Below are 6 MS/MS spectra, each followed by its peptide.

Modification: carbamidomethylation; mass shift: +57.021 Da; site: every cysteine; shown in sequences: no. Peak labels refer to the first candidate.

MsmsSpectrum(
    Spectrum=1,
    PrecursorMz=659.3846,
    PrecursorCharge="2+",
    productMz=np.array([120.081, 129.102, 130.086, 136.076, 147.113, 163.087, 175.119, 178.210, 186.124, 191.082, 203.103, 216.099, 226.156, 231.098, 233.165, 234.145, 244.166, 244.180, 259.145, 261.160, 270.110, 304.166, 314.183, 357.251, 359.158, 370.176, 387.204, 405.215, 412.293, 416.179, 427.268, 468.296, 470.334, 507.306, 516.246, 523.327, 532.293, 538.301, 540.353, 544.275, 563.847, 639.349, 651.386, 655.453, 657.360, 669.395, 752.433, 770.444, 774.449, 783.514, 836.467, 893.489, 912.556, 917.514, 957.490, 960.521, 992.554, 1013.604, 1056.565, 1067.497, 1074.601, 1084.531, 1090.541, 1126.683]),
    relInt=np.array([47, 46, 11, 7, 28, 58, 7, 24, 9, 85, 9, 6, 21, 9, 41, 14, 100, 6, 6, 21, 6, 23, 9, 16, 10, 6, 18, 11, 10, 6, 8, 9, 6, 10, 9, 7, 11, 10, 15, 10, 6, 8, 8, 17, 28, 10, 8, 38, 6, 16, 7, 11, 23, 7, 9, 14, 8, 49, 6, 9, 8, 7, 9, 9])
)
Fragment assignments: [(147.11, "y(1)"), (244.17, "y(2)"), (357.25, "y(3)"), (470.33, "y(4)"), (655.45, "y(6)"), (783.51, "y(7)"), (912.56, "y(8)"), (1013.60, "y(9)"), (507.31, "y(9)^2"), (1126.68, "y(10)"), (563.85, "y(10)^2"), (129.10, "y(1)-18"), (130.09, "y(1)-17"), (226.16, "y(2)-18"), (314.18, "QGK internal"), (359.16, "TEQ internal"), (412.29, "GKIL internal"), (416.18, "TEQG internal"), (427.27, "QGKI internal"), (120.08, "imm F")]
Hits:
* (ac)-FITEQGKILPK picked at isotope +2 (fairly high, 90%)

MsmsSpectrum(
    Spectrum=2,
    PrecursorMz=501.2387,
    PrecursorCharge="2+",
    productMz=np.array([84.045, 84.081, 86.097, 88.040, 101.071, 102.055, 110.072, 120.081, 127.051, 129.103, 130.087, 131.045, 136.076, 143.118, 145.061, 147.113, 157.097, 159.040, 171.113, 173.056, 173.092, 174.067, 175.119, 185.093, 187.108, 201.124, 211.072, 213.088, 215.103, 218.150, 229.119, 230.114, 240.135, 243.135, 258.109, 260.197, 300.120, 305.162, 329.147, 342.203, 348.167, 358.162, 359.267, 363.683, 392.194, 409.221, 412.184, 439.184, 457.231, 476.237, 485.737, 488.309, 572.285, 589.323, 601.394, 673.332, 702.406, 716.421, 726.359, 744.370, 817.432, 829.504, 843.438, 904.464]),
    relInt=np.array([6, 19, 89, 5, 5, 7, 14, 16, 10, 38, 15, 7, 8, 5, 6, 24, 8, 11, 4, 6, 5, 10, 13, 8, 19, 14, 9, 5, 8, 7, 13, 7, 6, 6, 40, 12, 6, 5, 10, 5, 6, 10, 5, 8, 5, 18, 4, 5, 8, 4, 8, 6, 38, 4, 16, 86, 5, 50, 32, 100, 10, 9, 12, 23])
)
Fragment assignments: [(175.12, "y(1)"), (409.22, "y(3)"), (572.29, "y(4)"), (673.33, "y(5)"), (744.37, "y(6)"), (843.44, "y(7)"), (305.16, "y(2)-17"), (392.19, "y(3)-17"), (726.36, "y(6)-18"), (363.68, "y(6)-18^2"), (229.12, "a(2)"), (88.04, "imm D"), (120.08, "imm F"), (136.08, "imm Y")]
Hits:
* (ac)-DVATYSFR picked at isotope +1 (fairly high, 90%)

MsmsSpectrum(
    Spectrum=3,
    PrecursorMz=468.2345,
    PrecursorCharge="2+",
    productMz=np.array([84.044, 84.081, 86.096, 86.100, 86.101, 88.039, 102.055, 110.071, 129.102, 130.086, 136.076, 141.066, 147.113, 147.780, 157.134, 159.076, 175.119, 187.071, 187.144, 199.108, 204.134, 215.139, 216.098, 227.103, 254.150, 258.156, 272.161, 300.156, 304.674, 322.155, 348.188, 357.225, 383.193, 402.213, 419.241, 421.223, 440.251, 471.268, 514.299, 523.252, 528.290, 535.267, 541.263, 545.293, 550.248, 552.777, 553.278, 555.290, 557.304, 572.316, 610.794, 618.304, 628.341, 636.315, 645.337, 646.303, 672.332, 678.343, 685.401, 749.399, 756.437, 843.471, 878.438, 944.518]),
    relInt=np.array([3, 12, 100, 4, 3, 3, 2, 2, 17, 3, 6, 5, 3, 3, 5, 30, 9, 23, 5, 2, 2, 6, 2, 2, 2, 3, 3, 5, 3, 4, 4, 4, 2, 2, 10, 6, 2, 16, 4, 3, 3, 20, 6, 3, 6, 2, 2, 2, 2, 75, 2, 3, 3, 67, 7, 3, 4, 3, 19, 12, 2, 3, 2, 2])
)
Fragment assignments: [(175.12, "y(1)"), (322.16, "y(2)"), (421.22, "y(3)"), (535.27, "y(4)"), (636.32, "y(5)"), (749.40, "y(6)"), (187.07, "b(2)"), (300.16, "b(3)"), (258.16, "y(2)-64"), (357.23, "y(3)-64"), (471.27, "y(4)-64"), (572.32, "y(5)-64"), (618.30, "y(5)-18"), (685.40, "y(6)-64"), (756.44, "y(7)-64"), (402.21, "y(7)-17^2"), (383.19, "b(4)-18"), (88.04, "a(1)"), (159.08, "a(2)"), (272.16, "a(3)"), (187.14, "IT-28 internal"), (215.14, "IT internal"), (216.10, "TN internal"), (86.10, "imm L/I")]
Hits:
* DAITNVM(ox)R (high, 99%)

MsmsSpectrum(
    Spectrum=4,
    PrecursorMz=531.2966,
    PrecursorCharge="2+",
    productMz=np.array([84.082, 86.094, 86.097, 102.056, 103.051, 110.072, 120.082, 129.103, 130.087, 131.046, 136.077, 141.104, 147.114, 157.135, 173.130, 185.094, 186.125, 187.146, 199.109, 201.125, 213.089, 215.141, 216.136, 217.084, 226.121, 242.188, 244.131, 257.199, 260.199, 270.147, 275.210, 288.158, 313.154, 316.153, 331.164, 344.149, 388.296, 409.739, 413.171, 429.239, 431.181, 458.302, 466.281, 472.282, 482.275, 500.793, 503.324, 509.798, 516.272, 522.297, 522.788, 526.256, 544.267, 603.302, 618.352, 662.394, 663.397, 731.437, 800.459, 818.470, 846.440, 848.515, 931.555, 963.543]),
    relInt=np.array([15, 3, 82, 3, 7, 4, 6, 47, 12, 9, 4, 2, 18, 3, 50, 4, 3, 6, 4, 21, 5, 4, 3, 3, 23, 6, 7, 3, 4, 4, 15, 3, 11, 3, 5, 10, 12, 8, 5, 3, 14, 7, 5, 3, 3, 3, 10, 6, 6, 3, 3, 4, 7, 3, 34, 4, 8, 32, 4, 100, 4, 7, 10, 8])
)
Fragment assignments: [(147.11, "y(1)"), (275.21, "y(2)"), (388.30, "y(3)"), (503.32, "y(4)"), (618.35, "y(5)"), (731.44, "y(6)"), (818.47, "y(7)"), (409.74, "y(7)^2"), (931.56, "y(8)"), (466.28, "y(8)^2"), (129.10, "y(1)-18"), (130.09, "y(1)-17"), (257.20, "y(2)-18"), (800.46, "y(7)-18"), (102.06, "a(1)"), (215.14, "a(2)"), (173.13, "LS-28 internal"), (201.13, "LS internal"), (242.19, "LK internal"), (316.15, "SID internal"), (344.15, "IDD internal"), (429.24, "LSID internal"), (431.18, "SIDD internal"), (84.08, "imm K-17"), (86.10, "imm L/I")]
Hits:
* (ac)-SLSIDDLKK picked at isotope +1 (fairly high, 90%)

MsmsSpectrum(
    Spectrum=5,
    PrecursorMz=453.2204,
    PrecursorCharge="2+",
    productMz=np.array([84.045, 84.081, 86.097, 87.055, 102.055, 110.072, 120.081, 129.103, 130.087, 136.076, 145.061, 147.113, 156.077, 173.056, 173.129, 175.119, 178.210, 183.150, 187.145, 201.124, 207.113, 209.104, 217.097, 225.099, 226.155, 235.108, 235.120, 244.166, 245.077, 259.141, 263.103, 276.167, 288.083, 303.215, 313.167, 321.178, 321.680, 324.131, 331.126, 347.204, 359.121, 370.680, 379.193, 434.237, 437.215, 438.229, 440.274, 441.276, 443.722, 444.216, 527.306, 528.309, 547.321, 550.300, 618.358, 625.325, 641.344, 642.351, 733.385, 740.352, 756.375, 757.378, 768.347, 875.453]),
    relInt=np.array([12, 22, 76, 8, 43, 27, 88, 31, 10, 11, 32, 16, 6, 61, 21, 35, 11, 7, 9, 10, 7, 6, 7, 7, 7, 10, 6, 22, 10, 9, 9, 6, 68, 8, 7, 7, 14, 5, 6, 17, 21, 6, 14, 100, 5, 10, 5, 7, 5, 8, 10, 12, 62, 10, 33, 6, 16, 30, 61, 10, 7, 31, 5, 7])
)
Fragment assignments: [(175.12, "y(1)"), (276.17, "y(2)"), (347.20, "y(3)"), (434.24, "y(4)"), (547.32, "y(5)"), (618.36, "y(6)"), (733.39, "y(7)"), (259.14, "y(2)-17"), (443.72, "p-18^2"), (84.05, "imm E-18"), (86.10, "imm L/I"), (102.06, "imm E"), (444.22, "p-18^2 isotope")]
Hits:
* (ac)-EDALSATR picked at isotope +1 (fairly high, 90%)

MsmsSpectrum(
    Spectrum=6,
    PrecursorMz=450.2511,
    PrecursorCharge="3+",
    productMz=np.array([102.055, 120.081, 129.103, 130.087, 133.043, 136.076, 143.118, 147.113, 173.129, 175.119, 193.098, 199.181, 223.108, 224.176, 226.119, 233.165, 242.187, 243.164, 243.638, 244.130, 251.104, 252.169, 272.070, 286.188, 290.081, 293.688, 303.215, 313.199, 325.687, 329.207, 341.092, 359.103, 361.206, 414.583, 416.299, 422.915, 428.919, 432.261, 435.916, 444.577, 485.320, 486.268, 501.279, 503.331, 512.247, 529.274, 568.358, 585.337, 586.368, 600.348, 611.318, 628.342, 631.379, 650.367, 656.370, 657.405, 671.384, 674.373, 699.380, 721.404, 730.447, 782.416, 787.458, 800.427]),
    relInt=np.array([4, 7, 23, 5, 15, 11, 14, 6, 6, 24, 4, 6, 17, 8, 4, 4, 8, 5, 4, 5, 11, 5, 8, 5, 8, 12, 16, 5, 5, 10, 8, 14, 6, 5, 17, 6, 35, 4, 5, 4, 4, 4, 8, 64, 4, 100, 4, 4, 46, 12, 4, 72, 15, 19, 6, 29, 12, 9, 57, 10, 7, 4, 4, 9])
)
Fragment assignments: [(175.12, "y(1)"), (303.22, "y(2)"), (416.30, "y(3)"), (503.33, "y(4)"), (252.17, "y(4)^2"), (650.37, "y(5)"), (325.69, "y(5)^2"), (721.40, "y(6)"), (361.21, "y(6)^2"), (286.19, "y(2)-17"), (485.32, "y(4)-18"), (243.16, "y(4)-18^2"), (586.37, "y(5)-64"), (293.69, "y(5)-64^2"), (657.41, "y(6)-64"), (329.21, "y(6)-64^2"), (674.37, "p^2"), (102.06, "imm E")]
Hits:
* (ac)-LRSEVAM(ox)SIKR picked at isotope +1 (high, 99%)

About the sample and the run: Origin (species): Borreliella burgdorferi.